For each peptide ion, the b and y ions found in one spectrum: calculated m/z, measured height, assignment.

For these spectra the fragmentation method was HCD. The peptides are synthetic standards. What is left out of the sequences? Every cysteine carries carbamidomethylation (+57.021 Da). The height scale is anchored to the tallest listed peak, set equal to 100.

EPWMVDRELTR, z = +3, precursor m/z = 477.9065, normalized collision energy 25
175.119/2 = y1
276.167/2 = y2
337.701/8 = y5^2
389.251/2 = y3
395.214/48 = y6^2
444.749/85 = y7^2
510.269/96 = y8^2
518.293/1 = y4
603.308/100 = y9^2
651.835/1 = y10^2

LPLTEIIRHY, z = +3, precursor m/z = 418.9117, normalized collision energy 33
182.081/16 = y1
211.144/40 = b2
294.666/2 = y4^2
319.140/18 = y2
351.208/9 = y5^2
415.730/8 = y6^2
425.276/2 = b4
466.253/50 = y7^2
475.241/27 = y3
522.795/34 = y8^2
554.318/6 = b5
571.322/19 = y9^2
588.325/55 = y4
667.403/4 = b6
701.409/51 = y5
830.452/54 = y6
931.500/100 = y7
936.588/2 = b8
1044.584/22 = y8

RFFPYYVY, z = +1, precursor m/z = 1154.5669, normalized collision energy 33
304.177/59 = b2
451.245/59 = b3
704.329/55 = y5
711.361/59 = b5
874.425/69 = b6
973.493/100 = b7

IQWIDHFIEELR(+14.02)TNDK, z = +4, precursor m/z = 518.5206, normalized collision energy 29
147.113/9 = y1
242.150/23 = b2
380.719/24 = y6^2
509.762/5 = y8^2
510.923/9 = y12^3
548.618/8 = y13^3
566.304/8 = y9^2
610.644/100 = y14^3
639.838/22 = y10^2
653.330/5 = y15^3
708.367/16 = y11^2
765.881/47 = y12^2
822.423/20 = y13^2
1018.516/6 = y8
1278.669/5 = y10

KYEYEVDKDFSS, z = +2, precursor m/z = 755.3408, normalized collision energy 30
106.050/8 = y1
193.082/39 = y2
292.166/50 = b2
340.150/13 = y3
421.208/53 = b3
583.272/47 = y5
584.271/32 = b4
585.769/100 = b9^2
659.304/63 = b10^2
698.299/58 = y6
702.820/34 = b11^2
713.314/45 = b5
797.368/39 = y7
812.383/47 = b6
926.410/37 = y8
927.409/74 = b7
1055.504/24 = b8
1089.474/39 = y9
1170.531/21 = b9
1218.516/32 = y10
1381.579/21 = y11

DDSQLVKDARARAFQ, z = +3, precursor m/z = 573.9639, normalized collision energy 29
147.076/1 = y1
231.061/11 = b2
318.093/2 = b3
410.233/100 = y7^2
446.152/3 = b4
467.746/3 = y8^2
531.794/8 = y9^2
559.236/3 = b5
581.328/20 = y10^2
637.870/24 = y11^2
701.899/8 = y12^2
745.415/12 = y13^2
901.426/10 = b8

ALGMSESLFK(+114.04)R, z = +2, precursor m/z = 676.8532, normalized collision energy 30
175.119/14 = y1
185.128/23 = b2
242.150/61 = b3
373.190/3 = b4
417.257/14 = y2
460.222/3 = b5
490.762/9 = y7^2
556.282/7 = y8^2
564.325/34 = y3
584.793/15 = y9^2
641.335/6 = y10^2
764.441/61 = y5
893.484/36 = y6
980.516/100 = y7
1111.556/12 = y8
1168.578/59 = y9

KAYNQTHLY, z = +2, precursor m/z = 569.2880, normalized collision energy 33
182.081/12 = y1
200.139/12 = b2
295.165/27 = y2
303.156/1 = b5^2
353.680/1 = b6^2
363.203/7 = b3
422.209/100 = b7^2
432.224/33 = y3
477.246/2 = b4
478.751/24 = b8^2
533.272/12 = y4
605.304/6 = b5
661.330/6 = y5
706.352/35 = b6
775.373/14 = y6
843.411/48 = b7
938.437/23 = y7
956.495/1 = b8
1009.474/24 = y8

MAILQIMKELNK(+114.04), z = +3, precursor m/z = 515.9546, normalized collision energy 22
203.085/40 = b2
261.156/19 = y1
316.169/16 = b3
373.214/3 = y5^2
375.199/14 = y2
429.253/3 = b4
438.734/3 = y6^2
488.283/4 = y3
495.276/4 = y7^2
529.790/8 = b9^2
557.312/5 = b5
559.305/16 = y8^2
615.847/45 = y9^2
617.325/3 = y4
670.396/8 = b6
672.389/100 = y10^2
707.908/92 = y11^2
745.420/6 = y5
876.461/7 = y6
989.545/8 = y7
1058.574/7 = b9